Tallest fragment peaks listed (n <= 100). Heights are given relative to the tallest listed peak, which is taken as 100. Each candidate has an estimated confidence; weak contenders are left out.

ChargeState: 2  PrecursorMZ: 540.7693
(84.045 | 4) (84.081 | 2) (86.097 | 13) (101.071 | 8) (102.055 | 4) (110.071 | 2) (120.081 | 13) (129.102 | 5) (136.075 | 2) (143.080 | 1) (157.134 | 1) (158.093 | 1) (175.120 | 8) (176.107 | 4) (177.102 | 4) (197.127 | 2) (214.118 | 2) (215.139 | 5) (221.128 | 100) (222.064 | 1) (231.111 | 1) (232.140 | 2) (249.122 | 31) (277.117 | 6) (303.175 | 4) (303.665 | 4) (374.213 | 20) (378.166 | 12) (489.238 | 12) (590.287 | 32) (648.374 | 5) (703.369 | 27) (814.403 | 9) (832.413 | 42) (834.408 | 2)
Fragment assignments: 84.045 = imm. E-18 | 86.097 = imm. L/I | 102.055 = imm. E | 120.081 = imm. F | 143.080 = internal-AA | 158.093 = y1-17 | 175.120 = y1 | 197.127 = internal-LT-18 | 215.139 = internal-LT | 221.128 = a2 | 231.111 = b2-18 | 232.140 = y2 | 249.122 = b2 | 277.117 = internal-FE | 303.175 = y3 | 374.213 = y4 | 378.166 = b3 | 489.238 = y5 | 590.287 = y6 | 703.369 = y7 | 814.403 = y8-18 | 832.413 = y8
Match: TFELTDAAGR [near certain]
Modified residues: none | Elemental formula: C46H73N13O17 | Calculated mass: 1079.5247 Da | Bonds covered: 8 of 9 | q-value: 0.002 | Residues the ladder does not order: T1-F2

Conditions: Organism(s): Burkholderia sp. H5.7(2011). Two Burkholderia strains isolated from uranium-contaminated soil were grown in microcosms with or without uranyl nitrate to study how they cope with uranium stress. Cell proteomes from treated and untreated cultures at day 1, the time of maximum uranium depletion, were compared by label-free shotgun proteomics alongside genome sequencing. Proteins were proteolysed with trypsin. For these measurements the instrument was Q Exactive.